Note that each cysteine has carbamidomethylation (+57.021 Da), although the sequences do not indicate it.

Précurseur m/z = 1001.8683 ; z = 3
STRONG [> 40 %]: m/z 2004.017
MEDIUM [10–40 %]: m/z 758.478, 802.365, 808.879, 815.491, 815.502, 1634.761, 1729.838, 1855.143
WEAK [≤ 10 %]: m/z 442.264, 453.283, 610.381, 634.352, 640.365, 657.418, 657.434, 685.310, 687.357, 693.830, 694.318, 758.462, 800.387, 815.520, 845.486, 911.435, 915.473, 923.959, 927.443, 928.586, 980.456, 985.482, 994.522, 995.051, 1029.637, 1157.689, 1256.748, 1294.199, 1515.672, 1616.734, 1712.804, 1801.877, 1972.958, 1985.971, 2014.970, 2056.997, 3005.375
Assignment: QATVTWNQNTNQFTLVGATIGTGVLAVAK
Assignment confidence: 0.90
Formula: C133H215N37O42
Calculated monoisotopic mass: 3002.5825 Da
Explained intensity: 30%
Bonds covered: 9 of 28
Protein match: Uncharacterized protein (A0A6M4B9K2)
Measured neutral mass: 3002.583 Da
Cleavage: one end was not made by the enzyme
Residues whose order the peaks leave open: Q1-W6, N7-T14, G17-A18, G23-K29
Annotated peaks: 815.50 y9+ | 1729.84 b15-H2O+ | 1634.76 b14+ | 758.48 y8+ | 1029.64 y11+ | 1157.69 y13+ | 1616.73 b14-H2O+ | 657.43 y7+ | 1256.75 y14+ | 687.36 b6+ | 1294.20 y25-NH3++ | 928.59 y10+ | 911.44 b8-H2O+

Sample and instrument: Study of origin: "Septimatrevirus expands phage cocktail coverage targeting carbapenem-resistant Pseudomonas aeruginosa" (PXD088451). Digested with trypsin. Spectrometer: timsTOF HT.